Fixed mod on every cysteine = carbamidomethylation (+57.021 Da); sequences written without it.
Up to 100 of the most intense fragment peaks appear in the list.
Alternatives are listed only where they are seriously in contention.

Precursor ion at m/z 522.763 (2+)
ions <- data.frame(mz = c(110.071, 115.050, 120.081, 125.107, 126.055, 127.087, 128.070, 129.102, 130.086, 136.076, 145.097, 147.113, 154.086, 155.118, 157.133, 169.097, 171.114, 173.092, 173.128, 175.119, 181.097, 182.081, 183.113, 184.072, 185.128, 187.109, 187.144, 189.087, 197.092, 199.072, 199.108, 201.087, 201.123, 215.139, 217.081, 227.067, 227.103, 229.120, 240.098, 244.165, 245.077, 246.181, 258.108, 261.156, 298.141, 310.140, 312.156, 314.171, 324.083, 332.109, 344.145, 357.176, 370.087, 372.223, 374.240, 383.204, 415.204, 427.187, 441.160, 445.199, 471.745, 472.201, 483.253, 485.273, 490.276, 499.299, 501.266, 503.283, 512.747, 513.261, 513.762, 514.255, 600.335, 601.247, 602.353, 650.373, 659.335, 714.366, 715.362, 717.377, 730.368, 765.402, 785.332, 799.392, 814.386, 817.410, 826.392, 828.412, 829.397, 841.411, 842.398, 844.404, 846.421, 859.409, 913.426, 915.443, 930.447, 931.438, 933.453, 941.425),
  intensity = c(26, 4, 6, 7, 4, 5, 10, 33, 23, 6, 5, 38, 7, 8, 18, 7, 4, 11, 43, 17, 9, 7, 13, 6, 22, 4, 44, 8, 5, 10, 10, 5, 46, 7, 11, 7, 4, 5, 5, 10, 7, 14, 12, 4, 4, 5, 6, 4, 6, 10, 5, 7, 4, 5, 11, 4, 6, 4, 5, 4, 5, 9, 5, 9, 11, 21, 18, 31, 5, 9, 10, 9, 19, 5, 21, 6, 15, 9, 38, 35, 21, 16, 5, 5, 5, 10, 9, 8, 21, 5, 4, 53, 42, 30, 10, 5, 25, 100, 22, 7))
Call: LSDDEQPLK
Certainty: very likely, 95%
Lower-ranked matches: n/a
PTMs: none
Formula: C44H73N11O18
Calculated mass: 1043.5135 Da
Intensity explained: 30%
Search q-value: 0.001
From protein: Ras association domain-containing protein 1 (Rassf1, Q99MK9)
Protein positions: 259-267
Organism: Mus musculus
Observed mass: 1043.511 Da
Order not shown by the fragments: D3-P7
Interpreted peaks: y1-H2O (129.102); y1-NH3 (130.086); y1 (147.113); a2 (173.128); b2-H2O (183.113); b2 (201.123); b3-H2O (298.141); precursor-H2O++ (513.762); precursor-NH3++ (514.255); b7 (785.332); y7-H2O (826.392); y7 (844.404); y8-H2O (913.426); y8 (931.438)

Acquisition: The study's record names Homo sapiens and Mus musculus. Experimental condition: strain: C57BL/6; material: cerebellum; genotype: Sacs knockout; extract: whole tissue lysate (8 M urea); method: Orbitrap Exploris 480. The protease used was trypsin. The experiment used HCD for fragmentation.